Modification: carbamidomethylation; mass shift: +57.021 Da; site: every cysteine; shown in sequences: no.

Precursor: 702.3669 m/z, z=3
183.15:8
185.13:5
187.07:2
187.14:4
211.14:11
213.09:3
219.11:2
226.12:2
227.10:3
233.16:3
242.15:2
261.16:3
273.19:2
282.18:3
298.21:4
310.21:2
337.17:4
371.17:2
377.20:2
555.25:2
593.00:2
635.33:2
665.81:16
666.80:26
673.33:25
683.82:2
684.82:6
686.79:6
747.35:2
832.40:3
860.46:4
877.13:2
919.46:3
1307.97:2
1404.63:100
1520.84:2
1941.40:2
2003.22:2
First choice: ALLAPLVAPEAGEAEPGSQER, probability 60% / none of these, probability 40%
Peak assignments: 185.13 b2 | 298.21 b3 | 337.17 y6^2 | 673.33 y6

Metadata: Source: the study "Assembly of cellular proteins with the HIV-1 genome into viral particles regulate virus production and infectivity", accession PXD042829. Species of origin: Homo sapiens. Experimental condition: strain: SupT1; material: Flag immunoprecipitate from cell lysate. Protease for the digest: trypsin. The spectra were recorded on Q Exactive. Charge deconvolution was applied to those fragments whose charge was readable.